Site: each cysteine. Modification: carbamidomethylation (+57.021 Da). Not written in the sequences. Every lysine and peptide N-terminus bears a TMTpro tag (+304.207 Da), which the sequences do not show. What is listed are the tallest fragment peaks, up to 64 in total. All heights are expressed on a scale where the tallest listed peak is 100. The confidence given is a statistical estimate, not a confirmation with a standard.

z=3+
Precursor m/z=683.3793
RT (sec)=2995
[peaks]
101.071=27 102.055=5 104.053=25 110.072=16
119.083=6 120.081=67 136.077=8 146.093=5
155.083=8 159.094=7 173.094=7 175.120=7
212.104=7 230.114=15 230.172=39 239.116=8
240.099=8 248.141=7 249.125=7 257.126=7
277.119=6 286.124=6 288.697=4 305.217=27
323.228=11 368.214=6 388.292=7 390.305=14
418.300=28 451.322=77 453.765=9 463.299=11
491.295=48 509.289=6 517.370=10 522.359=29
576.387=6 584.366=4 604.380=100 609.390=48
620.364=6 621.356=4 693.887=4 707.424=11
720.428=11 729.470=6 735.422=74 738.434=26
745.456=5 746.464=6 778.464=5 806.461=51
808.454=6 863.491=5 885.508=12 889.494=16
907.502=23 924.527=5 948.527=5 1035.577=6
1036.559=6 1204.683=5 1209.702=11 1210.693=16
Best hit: WLMATQQFESAK
Confidence: 0.99
Elemental formula: C81[13C]14H148N18[15N]4O25S
Precursor mass error: +5.0 ppm
Matched intensity: 72%
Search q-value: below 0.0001
Protein match: Solute carrier family 22 member 23 (Slc22a23, Q3UHH2)
Position in protein: 364-375
Organism: Mus musculus
Order taken from the database: none
What each peak is:
- y1 +K, 451.322
- y2 +A, 522.359
- y3 +S, 609.390
- y4 +E, 738.434
- y5 +F, 885.508
- b1 +W, 491.295
- b2 +L, 604.380
- b3 +M, 735.422
- b4 +A, 806.461
- b5 +T, 907.502
- b6 +Q, 1035.577
- y4-H2O, 720.428
- b5-H2O, 889.494
- a1, 463.299
- a2, 576.387
- a3, 707.424
- a4, 778.464
- int(AT-H2O), 155.083
- int(AT), 173.094
- int(TQ-H2O), 212.104
- int(TQ), 230.114
- int(FE-CO), 249.125
- int(QQ), 257.126
- int(FE), 277.119
- immonium Q, 101.071
- immonium E, 102.055
- immonium M, 104.053
- immonium F, 120.081
- immonium W, 159.094
- whole tag, 305.217

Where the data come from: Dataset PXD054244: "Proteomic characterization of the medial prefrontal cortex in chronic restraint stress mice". Derived from Mus musculus. Sample conditions: material: medial prefrontal cortex. Cleavage enzyme: trypsin. Which instrument? Orbitrap Fusion Lumos.